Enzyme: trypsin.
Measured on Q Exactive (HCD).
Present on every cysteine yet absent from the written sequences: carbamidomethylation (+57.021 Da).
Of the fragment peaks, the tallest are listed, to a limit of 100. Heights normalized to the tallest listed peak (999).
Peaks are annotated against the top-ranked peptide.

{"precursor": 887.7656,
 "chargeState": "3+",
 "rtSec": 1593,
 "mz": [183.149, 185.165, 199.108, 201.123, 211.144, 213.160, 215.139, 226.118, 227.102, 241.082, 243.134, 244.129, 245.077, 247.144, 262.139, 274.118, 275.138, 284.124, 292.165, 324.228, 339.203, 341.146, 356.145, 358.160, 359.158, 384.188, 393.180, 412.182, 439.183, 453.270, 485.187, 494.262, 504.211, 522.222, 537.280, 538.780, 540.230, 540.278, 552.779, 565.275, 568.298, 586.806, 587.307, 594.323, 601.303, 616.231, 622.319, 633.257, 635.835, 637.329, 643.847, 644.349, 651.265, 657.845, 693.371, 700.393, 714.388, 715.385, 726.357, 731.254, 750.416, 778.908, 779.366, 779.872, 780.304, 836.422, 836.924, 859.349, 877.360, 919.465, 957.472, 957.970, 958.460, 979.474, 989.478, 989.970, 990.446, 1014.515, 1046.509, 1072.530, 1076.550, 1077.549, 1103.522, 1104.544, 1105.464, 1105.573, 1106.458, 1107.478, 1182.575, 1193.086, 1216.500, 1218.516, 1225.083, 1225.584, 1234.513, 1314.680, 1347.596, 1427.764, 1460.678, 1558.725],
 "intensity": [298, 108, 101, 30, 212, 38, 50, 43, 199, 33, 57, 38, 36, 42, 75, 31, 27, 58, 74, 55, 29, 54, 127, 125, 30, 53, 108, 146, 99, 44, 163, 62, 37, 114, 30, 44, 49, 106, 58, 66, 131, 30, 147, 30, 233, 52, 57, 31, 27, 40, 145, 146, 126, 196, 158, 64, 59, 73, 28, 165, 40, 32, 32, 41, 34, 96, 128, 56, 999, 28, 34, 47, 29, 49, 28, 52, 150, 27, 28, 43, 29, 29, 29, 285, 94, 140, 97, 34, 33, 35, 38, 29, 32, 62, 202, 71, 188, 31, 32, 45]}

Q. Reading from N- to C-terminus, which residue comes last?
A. K = lysine.

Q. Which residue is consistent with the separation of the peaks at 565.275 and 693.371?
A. Delta = 128.096; match: lysine (K) (residue mass 128.095).

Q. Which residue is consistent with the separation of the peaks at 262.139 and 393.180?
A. Delta = 131.041; match: methionine (M) (residue mass 131.040).

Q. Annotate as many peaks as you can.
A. 877.360 y7 | 183.149 internal-PI-CO | 1104.544 b10 | 601.303 b11++ | 211.144 internal-PI | 1234.513 y10 | 227.102 internal-PE | 657.845 b12++ | 1347.596 y11 | 731.254 internal-PEEEMD | 485.187 internal-PEEE | 693.371 b5 | 990.446 y8 | 412.182 internal-PEGGA | 568.298 internal-PIIED | 836.924 b15++ isotope | 356.145 internal-PEE | 651.265 y5 | 358.160 internal-IED | 522.222 y4 | 393.180 y3 | 199.108 internal-PE-CO | 439.183 y7++ | 1106.458 y9 isotope | 836.422 b15++ | 1105.464 y9 | 262.139 y2 | 292.165 b2 | 1314.680 b12 | 565.275 b4 | 714.388 b13++ | 284.124 internal-PEG | 552.779 b10++ | 243.134 internal-IE | 859.349 y7-H2O | 324.228 internal-PII | 341.146 internal-PEGG | 616.231 internal-PEEEM | 215.139 internal-IE-CO | 453.270 internal-PIIE | 226.118 internal-GAP | 779.872 y13++ isotope | 1216.500 y10-H2O | 244.129 y2-H2O | 504.211 y4-H2O | 245.077 internal-ED | 780.304 y6 | 778.908 b14++ | 779.366 y13++ | 1460.678 y12 | 274.118 internal-SW | 1427.764 b13 | 633.257 y5-H2O | 537.280 a4 | 1077.549 a10 isotope | 339.203 internal-GAPI | 1076.550 a10 | 919.465 b7 | 275.138 b2-NH3

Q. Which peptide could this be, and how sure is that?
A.
#1 KYSWKPEGGAPIIEDIPEEEMDK, probability 0.99

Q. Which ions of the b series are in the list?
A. b2, b4, b5, b7, b10, b11, b12, b13, b14 and b15.

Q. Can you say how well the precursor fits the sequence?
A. Taking 887.7633 as the calculated m/z, the error equals +2.6 ppm.